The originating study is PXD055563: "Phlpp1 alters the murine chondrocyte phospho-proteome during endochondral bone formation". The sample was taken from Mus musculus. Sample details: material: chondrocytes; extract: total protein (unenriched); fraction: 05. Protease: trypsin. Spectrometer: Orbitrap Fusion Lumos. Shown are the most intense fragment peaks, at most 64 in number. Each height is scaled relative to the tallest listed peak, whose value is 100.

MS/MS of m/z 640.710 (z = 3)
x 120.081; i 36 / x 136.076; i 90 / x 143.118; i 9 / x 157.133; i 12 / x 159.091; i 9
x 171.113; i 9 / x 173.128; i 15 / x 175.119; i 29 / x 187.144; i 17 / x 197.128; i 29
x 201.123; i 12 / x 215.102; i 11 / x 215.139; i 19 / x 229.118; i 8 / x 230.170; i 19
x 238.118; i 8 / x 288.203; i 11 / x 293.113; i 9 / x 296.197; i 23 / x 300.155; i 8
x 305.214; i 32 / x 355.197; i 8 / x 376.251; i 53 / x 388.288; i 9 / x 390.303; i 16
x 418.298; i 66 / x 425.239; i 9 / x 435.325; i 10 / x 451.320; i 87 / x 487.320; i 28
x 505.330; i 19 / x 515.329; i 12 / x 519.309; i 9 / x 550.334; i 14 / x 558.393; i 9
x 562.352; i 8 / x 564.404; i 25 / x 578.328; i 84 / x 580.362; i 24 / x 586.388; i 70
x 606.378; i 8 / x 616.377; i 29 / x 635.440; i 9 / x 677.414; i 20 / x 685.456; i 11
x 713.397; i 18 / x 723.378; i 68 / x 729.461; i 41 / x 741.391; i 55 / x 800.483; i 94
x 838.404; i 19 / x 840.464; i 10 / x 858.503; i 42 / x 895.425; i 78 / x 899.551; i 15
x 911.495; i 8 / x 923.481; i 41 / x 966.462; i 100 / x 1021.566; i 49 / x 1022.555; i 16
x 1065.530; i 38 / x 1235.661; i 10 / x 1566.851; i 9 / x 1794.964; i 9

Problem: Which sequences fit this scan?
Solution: (+304.21)-APLVDVYELTNLLR
Match confidence: high, 99%

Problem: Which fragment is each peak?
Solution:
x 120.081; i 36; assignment n/a / x 136.076; i 90; assignment Imm-Y / x 143.118; i 9; assignment n/a / x 157.133; i 12; assignment n/a / x 159.091; i 9; assignment n/a
x 171.113; i 9; assignment n/a / x 173.128; i 15; assignment n/a / x 175.119; i 29; assignment y1 / x 187.144; i 17; assignment n/a / x 197.128; i 29; assignment n/a
x 201.123; i 12; assignment n/a / x 215.102; i 11; assignment n/a / x 215.139; i 19; assignment n/a / x 229.118; i 8; assignment n/a / x 230.170; i 19; assignment n/a
x 238.118; i 8; assignment n/a / x 288.203; i 11; assignment y2 / x 293.113; i 9; assignment n/a / x 296.197; i 23; assignment n/a / x 300.155; i 8; assignment n/a
x 305.214; i 32; assignment whole tag / x 355.197; i 8; assignment n/a / x 376.251; i 53; assignment b1 / x 388.288; i 9; assignment n/a / x 390.303; i 16; assignment n/a
x 418.298; i 66; assignment n/a / x 425.239; i 9; assignment internal PLVD / x 435.325; i 10; assignment n/a / x 451.320; i 87; assignment n/a / x 487.320; i 28; assignment n/a
x 505.330; i 19; assignment n/a / x 515.329; i 12; assignment y4 / x 519.309; i 9; assignment n/a / x 550.334; i 14; assignment n/a / x 558.393; i 9; assignment a3
x 562.352; i 8; assignment n/a / x 564.404; i 25; assignment n/a / x 578.328; i 84; assignment n/a / x 580.362; i 24; assignment n/a / x 586.388; i 70; assignment b3
x 606.378; i 8; assignment n/a / x 616.377; i 29; assignment y5 / x 635.440; i 9; assignment n/a / x 677.414; i 20; assignment n/a / x 685.456; i 11; assignment b4
x 713.397; i 18; assignment n/a / x 723.378; i 68; assignment n/a / x 729.461; i 41; assignment y6 / x 741.391; i 55; assignment n/a / x 800.483; i 94; assignment b5
x 838.404; i 19; assignment n/a / x 840.464; i 10; assignment n/a / x 858.503; i 42; assignment y7 / x 895.425; i 78; assignment n/a / x 899.551; i 15; assignment b6
x 911.495; i 8; assignment n/a / x 923.481; i 41; assignment n/a / x 966.462; i 100; assignment n/a / x 1021.566; i 49; assignment y8 / x 1022.555; i 16; assignment n/a
x 1065.530; i 38; assignment n/a / x 1235.661; i 10; assignment y10 / x 1566.851; i 9; assignment n/a / x 1794.964; i 9; assignment n/a